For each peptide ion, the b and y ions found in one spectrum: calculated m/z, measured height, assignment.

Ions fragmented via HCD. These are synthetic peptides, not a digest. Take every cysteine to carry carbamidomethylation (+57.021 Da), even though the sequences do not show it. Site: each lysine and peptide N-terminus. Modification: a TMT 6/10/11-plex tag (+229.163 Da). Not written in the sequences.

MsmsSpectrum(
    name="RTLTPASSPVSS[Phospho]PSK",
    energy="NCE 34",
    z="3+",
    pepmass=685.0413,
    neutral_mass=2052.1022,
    mass_to_charge=np.array([244.163,280.684,351.229,376.276,386.271,399.755,407.699,435.274,463.308,478.790,487.319,505.760,522.306,549.276,560.361,570.832,600.403,620.367,663.883,676.837,701.451,727.359,814.391,869.541,913.459,956.573,1010.512,1043.605,1184.576,1239.726]),
    abundance=np.array([2,17,5,28,3,2,2,11,16,18,2,27,51,4,100,16,1,67,17,5,7,4,9,6,5,5,3,19,1,5]),
    ion=["b2²⁺","y3²⁺","b4²⁺","y1","b1","b5²⁺","y5²⁺","b6²⁺","y2","b7²⁺","b2","y7²⁺","b8²⁺","y8²⁺","y3","b9²⁺","b3","b10²⁺","b11²⁺","y11²⁺","b4","y4","y5","b6","y6","b7","y7","b8","y9","b10"]
)

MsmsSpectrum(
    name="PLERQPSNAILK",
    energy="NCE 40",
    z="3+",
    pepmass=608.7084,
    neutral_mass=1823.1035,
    mass_to_charge=np.array([363.229,376.276,427.258,440.307,489.360,519.301,569.350,576.322,602.444,611.841,628.388,668.383,673.481,692.909,724.925,725.451,749.451,787.524,874.556,971.609,1037.594,1099.667,1151.637,1222.674,1335.758,1448.842]),
    abundance=np.array([42,88,8,24,100,5,37,41,30,37,17,22,21,5,11,25,6,15,11,34,5,7,10,10,9,6]),
    ion=["b4²⁺","y1","b5²⁺","b2","y2","b7²⁺","b3","b8²⁺","y3","b9²⁺","y9²⁺","b10²⁺","y4","y10²⁺","b11²⁺","b4","y11²⁺","y5","y6","y7","b7","y8","b8","b9","b10","b11"]
)

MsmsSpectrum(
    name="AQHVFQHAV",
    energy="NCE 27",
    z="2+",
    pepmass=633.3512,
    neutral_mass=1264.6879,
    mass_to_charge=np.array([301.207,326.182,333.200,406.734,429.266,454.241,470.764,539.293,566.325,574.812,601.309,665.393,700.378,812.462,837.437,940.520]),
    abundance=np.array([2,27,2,3,4,5,20,77,10,100,8,18,2,15,2,29]),
    ion=["b1","y3","b4²⁺","b5²⁺","b2","y4","b6²⁺","b7²⁺","b3","b8²⁺","y5","b4","y6","b5","y7","b6"]
)

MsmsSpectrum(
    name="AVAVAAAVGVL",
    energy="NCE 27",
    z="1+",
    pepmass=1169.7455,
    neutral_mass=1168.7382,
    mass_to_charge=np.array([301.207,400.276,471.313,570.381,641.418,712.456,783.493,882.561,939.582,1038.651]),
    abundance=np.array([4,10,13,33,35,46,82,100,41,61]),
    ion=["b1","b2","b3","b4","b5","b6","b7","b8","b9","b10"]
)

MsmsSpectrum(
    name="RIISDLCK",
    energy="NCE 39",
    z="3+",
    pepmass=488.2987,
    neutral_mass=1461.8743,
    mass_to_charge=np.array([193.639,250.181,268.657,306.723,325.199,350.239,376.276,386.271,407.753,464.295,499.355,536.306,544.310,612.439,649.390,699.471,764.417,814.498,851.449,927.582]),
    abundance=np.array([12,4,5,3,2,5,36,6,100,4,1,46,3,2,23,2,4,12,3,1]),
    ion=["b1²⁺","b2²⁺","y2²⁺","b3²⁺","y3²⁺","b4²⁺","y1","b1","b5²⁺","b6²⁺","b2","y2","b7²⁺","b3","y3","b4","y4","b5","y5","b6"]
)